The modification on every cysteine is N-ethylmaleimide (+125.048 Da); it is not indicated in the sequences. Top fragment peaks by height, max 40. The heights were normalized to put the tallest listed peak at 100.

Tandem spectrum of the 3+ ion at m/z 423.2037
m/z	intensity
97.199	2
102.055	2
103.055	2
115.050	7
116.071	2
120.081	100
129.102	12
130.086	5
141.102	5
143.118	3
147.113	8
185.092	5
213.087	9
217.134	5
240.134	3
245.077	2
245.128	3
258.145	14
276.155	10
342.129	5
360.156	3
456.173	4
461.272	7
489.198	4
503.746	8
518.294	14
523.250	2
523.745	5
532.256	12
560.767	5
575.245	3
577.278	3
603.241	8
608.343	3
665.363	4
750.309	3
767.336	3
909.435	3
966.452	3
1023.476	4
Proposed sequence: FPDENFK(+114.04)EK
How sure: 99%
Modifications: a diglycine remnant of ubiquitin on K7
Monoisotopic mass: 1266.5881 Da
Mass error: +0.9 ppm
Matched intensity: 76%
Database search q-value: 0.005
Observed mass: 1266.589 Da
Stretches of unproven order: none
Identified fragments:
147.11 y1
276.16 y2
518.29 y3
665.36 y4
1023.48 y7
560.77 y8++
245.13 b2
360.16 b3
489.20 b4
603.24 b5
750.31 b6
129.10 y1-H2O
130.09 y1-NH3
258.15 y2-H2O
217.13 a2
575.25 a5
185.09 int(PD-CO)
213.09 int(PD)
245.08 int(DE)
342.13 int(PDE)
456.17 int(PDEN)
102.06 imm(E)
120.08 imm(F)

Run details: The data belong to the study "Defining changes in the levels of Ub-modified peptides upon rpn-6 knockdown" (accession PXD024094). Sampled organism(s): Caenorhabditis elegans. Sample details: material: whole worms; genotype: wild type; time: day 5 of adulthood; extract: diGly (K-ε-GG) peptide enrichment; treatment: rpn-6 RNAi. Cleaved with trypsin. MS2 spectra: HCD, acquired on Q Exactive HF.